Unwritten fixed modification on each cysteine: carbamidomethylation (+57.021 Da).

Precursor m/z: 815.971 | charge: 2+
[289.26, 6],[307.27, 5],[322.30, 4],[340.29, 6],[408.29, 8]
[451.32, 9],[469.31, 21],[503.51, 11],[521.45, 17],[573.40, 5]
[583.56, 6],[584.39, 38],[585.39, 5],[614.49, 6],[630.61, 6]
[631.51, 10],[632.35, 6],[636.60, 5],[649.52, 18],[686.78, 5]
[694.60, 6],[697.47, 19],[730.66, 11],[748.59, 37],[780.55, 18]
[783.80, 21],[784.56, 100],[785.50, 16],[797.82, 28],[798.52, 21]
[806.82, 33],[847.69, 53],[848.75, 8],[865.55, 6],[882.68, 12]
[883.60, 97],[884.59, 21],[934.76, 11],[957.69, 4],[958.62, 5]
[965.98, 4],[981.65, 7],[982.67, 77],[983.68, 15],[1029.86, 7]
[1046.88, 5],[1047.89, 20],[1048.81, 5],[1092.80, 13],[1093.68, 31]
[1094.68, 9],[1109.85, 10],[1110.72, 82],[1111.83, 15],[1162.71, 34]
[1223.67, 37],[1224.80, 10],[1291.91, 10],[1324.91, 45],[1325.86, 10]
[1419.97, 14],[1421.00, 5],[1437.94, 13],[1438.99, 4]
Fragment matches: {"340.29": "y3+", "469.31": "y4+", "584.39": "y5+", "697.47": "y6+", "784.56": "y7+", "883.60": "y8+", "982.67": "y9+", "1110.72": "y10+", "1223.67": "y11+", "1324.91": "y12+", "1437.94": "y13+", "307.27": "b3+", "408.29": "b4+", "521.45": "b5+", "649.52": "b6+", "748.59": "b7+", "847.69": "b8+", "934.76": "b9+", "1047.89": "b10+", "1162.71": "b11+", "1291.91": "b12+", "1419.97": "b13+", "322.30": "y3-H2O+", "451.32": "y4-H2O+", "865.55": "y8-H2O+", "1093.68": "y10-NH3+", "289.26": "b3-H2O+", "503.51": "b5-H2O+", "631.51": "b6-H2O+", "1029.86": "b10-H2O+", "806.82": "precursor-H2O++", "585.39": "y5+ iso1", "785.50": "y7+ iso1", "848.75": "b8+ iso1", "884.59": "y8+ iso1", "983.68": "y9+ iso1", "1048.81": "b10+ iso1", "1094.68": "y10-NH3+ iso1", "1111.83": "y10+ iso1", "1224.80": "y11+ iso1", "1325.86": "y12+ iso1", "1421.00": "b13+ iso1", "1438.99": "y13+ iso1"}
Proposed peptide: GK(+8)LTLQVVSIDEQGK(+8) (prob. 99%)
Theoretical neutral mass: 1629.9272 Da
Explained intensity: 83%
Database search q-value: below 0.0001
Protein match: Uncharacterized protein (NWMN_1746, A0A0H3KHB9)
Protein's organism: Staphylococcus aureus
Precursor neutral mass: 1629.927 Da

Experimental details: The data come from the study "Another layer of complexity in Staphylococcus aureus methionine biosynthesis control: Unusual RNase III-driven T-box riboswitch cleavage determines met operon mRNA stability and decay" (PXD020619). The sample was obtained from Staphylococcus aureus subsp. aureus str. Newman. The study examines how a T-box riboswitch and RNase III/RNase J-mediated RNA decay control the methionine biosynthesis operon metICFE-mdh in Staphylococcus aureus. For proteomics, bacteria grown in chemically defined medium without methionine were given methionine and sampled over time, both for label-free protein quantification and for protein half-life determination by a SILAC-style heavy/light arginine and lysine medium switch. Sample details: strain: Newman; material: cells; medium: chemically defined medium without methionine; treatment: methionine addition after methionine deprivation; dose: 10 mM methionine. Protease used: trypsin. Fragment m/z values are accurate only to about 0.5.